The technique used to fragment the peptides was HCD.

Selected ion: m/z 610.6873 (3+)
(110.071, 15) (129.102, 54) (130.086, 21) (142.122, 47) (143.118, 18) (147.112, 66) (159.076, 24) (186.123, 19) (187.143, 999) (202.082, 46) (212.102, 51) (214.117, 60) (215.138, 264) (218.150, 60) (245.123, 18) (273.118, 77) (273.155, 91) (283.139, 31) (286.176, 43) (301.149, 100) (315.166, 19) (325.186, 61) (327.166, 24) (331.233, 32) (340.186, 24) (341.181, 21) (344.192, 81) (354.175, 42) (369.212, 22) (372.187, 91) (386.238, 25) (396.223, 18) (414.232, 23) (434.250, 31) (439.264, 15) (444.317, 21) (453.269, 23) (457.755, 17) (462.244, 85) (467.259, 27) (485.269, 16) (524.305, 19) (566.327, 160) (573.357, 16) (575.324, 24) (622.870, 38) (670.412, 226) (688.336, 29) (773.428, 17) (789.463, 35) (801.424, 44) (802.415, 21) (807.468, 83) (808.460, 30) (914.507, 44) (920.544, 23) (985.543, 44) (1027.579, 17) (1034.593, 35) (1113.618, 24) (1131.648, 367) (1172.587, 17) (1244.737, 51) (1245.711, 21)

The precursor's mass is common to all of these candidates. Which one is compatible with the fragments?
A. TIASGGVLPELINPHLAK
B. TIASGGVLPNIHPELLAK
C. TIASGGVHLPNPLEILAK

Choose B, TIASGGVLPNIHPELLAK.

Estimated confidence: confident, 99%
Ions assigned:
ion	m/z
y1	147.112
y2	218.150
y3	331.233
y4	444.317
y5	573.357
y6	670.412
y7	807.468
y9	1034.593
y10	1131.648
y10++	566.327
y11	1244.737
y11++	622.870
y16++	808.460
b2	215.138
b3	286.176
y1-H2O	129.102
y1-NH3	130.086
y7-H2O	789.463
a2	187.143
int AS	159.076
int SGG	202.082
int PN	212.102
int GGV	214.117
int ASGG	273.118
int SGGV	301.149
int LPN	325.186
int PEL	340.186
int PELL	453.269
int PNIH	462.244
int PELLA	524.305
int PNIHPE	688.336
H immonium	110.071